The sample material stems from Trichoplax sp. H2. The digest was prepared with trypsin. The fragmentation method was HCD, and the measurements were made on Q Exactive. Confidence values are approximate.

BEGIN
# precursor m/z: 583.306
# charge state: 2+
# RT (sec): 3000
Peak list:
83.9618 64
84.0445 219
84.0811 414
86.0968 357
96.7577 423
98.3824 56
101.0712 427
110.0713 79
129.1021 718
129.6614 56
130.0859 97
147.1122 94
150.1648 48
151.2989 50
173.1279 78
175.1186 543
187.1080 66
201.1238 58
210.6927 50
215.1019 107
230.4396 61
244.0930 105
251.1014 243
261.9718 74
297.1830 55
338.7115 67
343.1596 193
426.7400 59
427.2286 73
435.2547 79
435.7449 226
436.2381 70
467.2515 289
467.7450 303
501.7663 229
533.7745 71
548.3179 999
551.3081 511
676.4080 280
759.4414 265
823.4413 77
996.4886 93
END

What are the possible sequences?
VDQM[Oxidation]KPYLR [firm]

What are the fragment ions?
[(84.04, "imm Q-17"), (84.08, "imm K-17"), (86.10, "imm L/I"), (101.07, "imm Q"), (175.12, "y_1"), (187.11, "a_2"), (215.10, "b_2"), (338.71, "y_5(2+)"), (343.16, "b_3"), (467.75, "y_7-17(2+)"), (533.77, "y_8(2+)"), (548.32, "y_4"), (551.31, "parent-64(2+)"), (676.41, "y_5"), (823.44, "y_6")]

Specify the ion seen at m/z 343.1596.
The ion observed at m/z 343.1596 is b_3. It represents the first 3 residues (VDQ), charge 1+.